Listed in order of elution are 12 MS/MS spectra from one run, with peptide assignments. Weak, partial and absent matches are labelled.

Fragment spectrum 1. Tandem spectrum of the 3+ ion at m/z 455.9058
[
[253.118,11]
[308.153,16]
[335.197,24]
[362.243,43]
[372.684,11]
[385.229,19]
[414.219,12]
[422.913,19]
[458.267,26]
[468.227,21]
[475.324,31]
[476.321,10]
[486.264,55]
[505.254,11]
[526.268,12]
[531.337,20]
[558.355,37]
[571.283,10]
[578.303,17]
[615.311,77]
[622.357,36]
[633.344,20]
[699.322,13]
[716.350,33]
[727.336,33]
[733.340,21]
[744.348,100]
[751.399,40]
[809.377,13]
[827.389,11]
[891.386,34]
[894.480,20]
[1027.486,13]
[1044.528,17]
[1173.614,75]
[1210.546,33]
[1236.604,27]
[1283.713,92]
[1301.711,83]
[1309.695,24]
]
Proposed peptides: {"LRDTEEM(ox)LSKK": "99%"}
Peak annotations: b5++ at 308.153, y3+ at 362.243, b6++ at 372.684, y4+ at 475.324, b4+ at 486.264, b5+ at 615.311, y5+ at 622.357, b6-NH3+ at 727.336, b6+ at 744.348, y6+ at 751.399, b7-CH4SO+ at 827.389, b7+ at 891.386

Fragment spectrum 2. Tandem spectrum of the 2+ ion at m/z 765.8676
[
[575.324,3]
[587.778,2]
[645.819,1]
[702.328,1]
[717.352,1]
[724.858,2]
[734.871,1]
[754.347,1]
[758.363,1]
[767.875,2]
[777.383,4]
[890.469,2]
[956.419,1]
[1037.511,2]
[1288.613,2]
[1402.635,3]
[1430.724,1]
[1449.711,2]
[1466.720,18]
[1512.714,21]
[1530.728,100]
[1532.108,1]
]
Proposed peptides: {"ELNHM(ox)LSDTGNRK": "90%"}
Peak annotations: y5+ at 575.324, y10++ at 587.778, b6+ at 754.347, y7+ at 777.383, y8+ at 890.469, b8+ at 956.419, y9+ at 1037.511, y11+ at 1288.613, precursor+ at 1530.728

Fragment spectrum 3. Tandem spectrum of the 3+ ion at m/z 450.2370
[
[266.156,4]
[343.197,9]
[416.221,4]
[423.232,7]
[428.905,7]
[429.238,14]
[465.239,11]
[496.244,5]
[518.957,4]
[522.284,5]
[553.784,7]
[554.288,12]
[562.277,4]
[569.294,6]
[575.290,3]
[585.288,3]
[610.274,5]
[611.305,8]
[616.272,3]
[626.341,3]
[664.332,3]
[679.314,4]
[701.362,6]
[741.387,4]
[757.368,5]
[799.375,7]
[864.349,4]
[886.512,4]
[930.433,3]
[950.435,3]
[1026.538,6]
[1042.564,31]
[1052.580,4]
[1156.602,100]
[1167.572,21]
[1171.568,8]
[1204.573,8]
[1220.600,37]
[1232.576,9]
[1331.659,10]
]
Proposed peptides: {"KNLIDRETGM(ox)R": "60%"}
Peak annotations: precursor-CH4SO+++ at 428.905, y9++ at 553.784, y9-CH4SO+ at 1042.564, y10-CH4SO+ at 1156.602, y10+ at 1220.600

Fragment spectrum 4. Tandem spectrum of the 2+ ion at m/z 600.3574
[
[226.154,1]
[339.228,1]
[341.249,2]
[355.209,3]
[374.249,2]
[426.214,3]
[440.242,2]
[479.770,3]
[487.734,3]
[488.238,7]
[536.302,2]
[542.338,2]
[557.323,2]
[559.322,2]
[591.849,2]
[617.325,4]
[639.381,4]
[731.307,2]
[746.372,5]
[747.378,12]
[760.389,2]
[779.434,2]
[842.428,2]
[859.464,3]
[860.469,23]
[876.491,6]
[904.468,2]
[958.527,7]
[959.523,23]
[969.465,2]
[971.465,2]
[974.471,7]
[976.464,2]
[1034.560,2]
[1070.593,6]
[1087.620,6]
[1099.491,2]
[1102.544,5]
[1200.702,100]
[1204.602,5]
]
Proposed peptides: {"IKVLEQDKAR": "90%"}
Peak annotations: b3+ at 341.249, y3+ at 374.249, y8++ at 479.770, precursor-NH3++ at 591.849, y5+ at 617.325, y6+ at 746.372, y7-NH3+ at 842.428, y7+ at 859.464, y8+ at 958.527

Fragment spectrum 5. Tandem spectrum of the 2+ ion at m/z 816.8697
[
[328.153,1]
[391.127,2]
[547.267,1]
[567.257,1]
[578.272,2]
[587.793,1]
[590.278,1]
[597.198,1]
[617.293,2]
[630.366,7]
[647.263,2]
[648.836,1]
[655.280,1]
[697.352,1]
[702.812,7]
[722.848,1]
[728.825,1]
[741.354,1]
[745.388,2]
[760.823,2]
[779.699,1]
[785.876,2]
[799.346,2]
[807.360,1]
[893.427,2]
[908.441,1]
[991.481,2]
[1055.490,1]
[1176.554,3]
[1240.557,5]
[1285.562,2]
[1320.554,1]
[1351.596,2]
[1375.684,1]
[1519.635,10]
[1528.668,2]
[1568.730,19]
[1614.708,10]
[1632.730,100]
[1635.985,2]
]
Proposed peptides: {"IDYGEYM(ox)DKNNVR": "90%"}
Peak annotations: y5+ at 630.366, y11++ at 702.812, y6+ at 745.388, y8+ at 1055.490, y12+ at 1519.635, precursor+ at 1632.730

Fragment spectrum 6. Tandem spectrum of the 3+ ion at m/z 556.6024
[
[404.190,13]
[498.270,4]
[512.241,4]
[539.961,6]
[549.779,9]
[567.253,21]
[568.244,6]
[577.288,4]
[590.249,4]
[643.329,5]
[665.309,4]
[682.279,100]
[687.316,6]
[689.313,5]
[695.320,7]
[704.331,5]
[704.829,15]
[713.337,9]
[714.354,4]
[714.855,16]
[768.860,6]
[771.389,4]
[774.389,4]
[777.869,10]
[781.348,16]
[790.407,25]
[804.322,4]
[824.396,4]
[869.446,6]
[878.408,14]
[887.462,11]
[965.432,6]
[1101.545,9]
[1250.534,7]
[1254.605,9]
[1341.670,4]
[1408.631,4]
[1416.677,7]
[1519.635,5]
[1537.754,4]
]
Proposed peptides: {"IFQKGESPVDYDGGR": "99%"}
Peak annotations: y4+ at 404.190, y5+ at 567.253, PVDYD internal at 590.249, y6+ at 682.279, y13-H2O++ at 695.320, y13++ at 704.331, y14-H2O++ at 768.860, y14++ at 777.869, y7+ at 781.348, b7+ at 790.407, b8-H2O+ at 869.446, y8+ at 878.408, b8+ at 887.462, y9+ at 965.432, b10+ at 1101.545

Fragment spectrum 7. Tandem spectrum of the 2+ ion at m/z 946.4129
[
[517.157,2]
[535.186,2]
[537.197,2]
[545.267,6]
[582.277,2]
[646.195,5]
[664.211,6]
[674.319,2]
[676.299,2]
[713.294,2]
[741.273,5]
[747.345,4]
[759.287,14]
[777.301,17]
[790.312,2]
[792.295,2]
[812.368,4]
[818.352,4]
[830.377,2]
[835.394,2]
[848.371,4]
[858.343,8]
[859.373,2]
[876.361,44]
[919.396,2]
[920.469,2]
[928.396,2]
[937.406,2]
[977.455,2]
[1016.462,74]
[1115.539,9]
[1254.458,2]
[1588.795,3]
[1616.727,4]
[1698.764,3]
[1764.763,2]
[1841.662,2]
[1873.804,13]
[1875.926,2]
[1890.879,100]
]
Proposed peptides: {"EM(ox)EEELVPTGSEPGDTR": "90%"}
Peak annotations: b4-H2O+ at 517.157, y5+ at 545.267, b5-H2O+ at 646.195, b5+ at 664.211, y6+ at 674.319, b6-CH4SO+ at 713.294, b6-H2O+ at 759.287, b6+ at 777.301, b7-CH4SO+ at 812.368, y8+ at 818.352, a7+ at 848.371, b7-H2O+ at 858.343, b7+ at 876.361, y9+ at 919.396, precursor-H2O++ at 937.406, y10+ at 1016.462, y11+ at 1115.539

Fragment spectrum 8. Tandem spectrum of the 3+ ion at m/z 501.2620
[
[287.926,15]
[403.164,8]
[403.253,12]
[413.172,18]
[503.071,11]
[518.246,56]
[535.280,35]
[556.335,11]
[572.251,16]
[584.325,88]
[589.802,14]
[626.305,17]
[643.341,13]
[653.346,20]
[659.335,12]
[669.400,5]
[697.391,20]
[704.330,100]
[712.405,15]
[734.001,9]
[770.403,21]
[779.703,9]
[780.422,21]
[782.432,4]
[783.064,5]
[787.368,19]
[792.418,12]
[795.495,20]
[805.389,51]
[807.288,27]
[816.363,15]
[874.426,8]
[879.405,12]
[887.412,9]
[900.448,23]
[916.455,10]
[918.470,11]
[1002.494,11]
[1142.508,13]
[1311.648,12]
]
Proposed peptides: {"ARDAAVLTWDVER": "90%"}
Peak annotations: TWD internal at 403.164, b6+ at 584.325, b7+ at 697.391, y5+ at 704.330, b8-H2O+ at 780.422, y6-H2O+ at 787.368, y6+ at 805.389, y7-H2O+ at 900.448, y7+ at 918.470

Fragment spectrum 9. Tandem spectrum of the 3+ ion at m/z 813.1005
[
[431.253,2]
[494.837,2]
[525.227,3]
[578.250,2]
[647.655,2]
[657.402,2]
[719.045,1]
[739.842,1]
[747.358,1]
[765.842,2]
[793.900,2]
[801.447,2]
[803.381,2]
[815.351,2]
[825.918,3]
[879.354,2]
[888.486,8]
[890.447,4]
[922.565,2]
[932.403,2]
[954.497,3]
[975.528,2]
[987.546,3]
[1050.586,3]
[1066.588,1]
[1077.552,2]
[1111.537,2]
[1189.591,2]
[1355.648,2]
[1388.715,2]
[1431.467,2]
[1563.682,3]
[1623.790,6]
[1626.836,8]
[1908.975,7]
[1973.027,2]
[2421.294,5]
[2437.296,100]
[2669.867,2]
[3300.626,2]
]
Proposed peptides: {"GILFVKEYVNASEVSSGKPVSAR": "90%"}
Peak annotations: y6+ at 657.402, y8+ at 801.447, y16++ at 825.918, y9+ at 888.486, y17++ at 890.447, y18++ at 954.497, y10+ at 987.546, y20++ at 1077.552, y14+ at 1388.715, b18+ at 1908.975, precursor+ at 2437.296

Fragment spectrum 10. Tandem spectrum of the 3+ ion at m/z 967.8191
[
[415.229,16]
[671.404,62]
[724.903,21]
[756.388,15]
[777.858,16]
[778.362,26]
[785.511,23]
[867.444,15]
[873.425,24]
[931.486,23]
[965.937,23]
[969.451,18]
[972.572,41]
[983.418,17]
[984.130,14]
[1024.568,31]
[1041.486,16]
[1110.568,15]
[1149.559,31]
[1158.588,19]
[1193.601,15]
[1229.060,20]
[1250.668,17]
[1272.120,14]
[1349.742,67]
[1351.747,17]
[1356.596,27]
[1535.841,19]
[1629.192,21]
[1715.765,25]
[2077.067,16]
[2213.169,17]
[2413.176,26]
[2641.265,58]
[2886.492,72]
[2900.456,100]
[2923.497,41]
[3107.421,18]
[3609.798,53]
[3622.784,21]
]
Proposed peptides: {"FLVEDYDASSKNDFIGQSTIPLNSLK": "60%"}
Peak annotations: y6+ at 671.404, y17++ at 931.486, y9+ at 972.572, y21++ at 1149.559, y22+ at 2413.176, y24+ at 2641.265

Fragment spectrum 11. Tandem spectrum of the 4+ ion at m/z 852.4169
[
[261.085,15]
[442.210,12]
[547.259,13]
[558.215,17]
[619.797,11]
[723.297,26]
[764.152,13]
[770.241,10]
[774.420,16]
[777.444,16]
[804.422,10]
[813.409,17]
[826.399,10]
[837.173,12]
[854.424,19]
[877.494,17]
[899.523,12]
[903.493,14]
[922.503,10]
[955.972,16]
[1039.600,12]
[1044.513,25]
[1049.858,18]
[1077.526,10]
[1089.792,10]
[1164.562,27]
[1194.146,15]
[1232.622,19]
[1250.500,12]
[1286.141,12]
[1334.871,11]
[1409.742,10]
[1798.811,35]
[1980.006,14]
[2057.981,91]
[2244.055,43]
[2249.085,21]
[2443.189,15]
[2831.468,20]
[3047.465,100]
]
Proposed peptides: {"(ac)-AM(ox)VSEFLKQAWFIENEEQEYVQTVKSSK": "90%"}
Peak annotations: b5-H2O+ at 558.215, b6+ at 723.297, y7+ at 777.444, y14-NH3++ at 826.399, y16++ at 955.972, y21++ at 1286.141, y17+ at 2057.981, y18+ at 2244.055, y20+ at 2443.189, y23+ at 2831.468, y25+ at 3047.465

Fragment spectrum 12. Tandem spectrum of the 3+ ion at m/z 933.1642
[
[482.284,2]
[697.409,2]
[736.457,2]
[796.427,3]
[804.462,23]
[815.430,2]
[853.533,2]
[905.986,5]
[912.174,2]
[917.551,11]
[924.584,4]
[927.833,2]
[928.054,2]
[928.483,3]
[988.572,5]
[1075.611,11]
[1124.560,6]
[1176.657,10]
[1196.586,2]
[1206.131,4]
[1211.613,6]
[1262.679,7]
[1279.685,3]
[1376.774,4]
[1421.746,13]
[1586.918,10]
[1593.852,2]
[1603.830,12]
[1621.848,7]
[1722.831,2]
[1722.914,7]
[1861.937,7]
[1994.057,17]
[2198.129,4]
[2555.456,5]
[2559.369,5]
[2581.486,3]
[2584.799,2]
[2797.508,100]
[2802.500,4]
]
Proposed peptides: {"KSKENNIFYSPISITSALGM(ox)VLLGAK": "90%"}
Peak annotations: b7-H2O+ at 796.427, y8+ at 804.462, y9+ at 917.551, y10-CH4SO+ at 924.584, y10+ at 988.572, y11+ at 1075.611, b9+ at 1124.560, y12+ at 1176.657, b10+ at 1211.613, y14+ at 1376.774, b12+ at 1421.746, y16+ at 1586.918, a14+ at 1593.852, b14-H2O+ at 1603.830, b14+ at 1621.848, b15+ at 1722.914, b18+ at 1994.057, b20+ at 2198.129, precursor+ at 2797.508

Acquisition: The sample was prepared from Homo sapiens. Sample details: material: esophageal biopsy. Digestion protease: trypsin. The peptides were measured on timsTOF Pro 2.